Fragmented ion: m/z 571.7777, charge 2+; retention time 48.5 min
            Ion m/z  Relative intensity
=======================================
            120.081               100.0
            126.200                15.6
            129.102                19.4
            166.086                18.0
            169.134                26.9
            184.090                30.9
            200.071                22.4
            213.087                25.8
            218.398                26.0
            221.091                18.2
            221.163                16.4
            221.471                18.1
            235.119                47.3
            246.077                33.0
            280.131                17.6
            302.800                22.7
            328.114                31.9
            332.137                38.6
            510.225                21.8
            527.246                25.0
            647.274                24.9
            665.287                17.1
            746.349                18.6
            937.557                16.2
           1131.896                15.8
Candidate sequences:
1. HPDVDTVVNF	highly likely, 85%
Modifications: none
Formula: C51H75N13O17
Precursor mass error: +0.4 ppm
Bonds covered: 4 of 9
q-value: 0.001
Measured neutral mass: 1141.541 Da
Termini: one end was not made by the enzyme
Residues whose order the peaks leave open: H1-P2, D3-T6
Peak assignments: 166.09 -> y(1) +F, 280.13 -> y(2) +N, 235.12 -> b(2) +HP, 665.29 -> b(6), 332.14 -> b(3)-H2O, 647.27 -> b(6)-H2O, 746.35 -> b(7)-H2O, 213.09 -> internal-PD, 120.08 -> Imm-F

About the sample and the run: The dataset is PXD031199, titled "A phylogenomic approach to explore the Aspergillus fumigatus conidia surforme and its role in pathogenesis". Sample details: material: conidial surface peptides (trypsin shaving); medium: potato dextrose agar. Digestion enzyme: trypsin. Instrument | Q Exactive HF.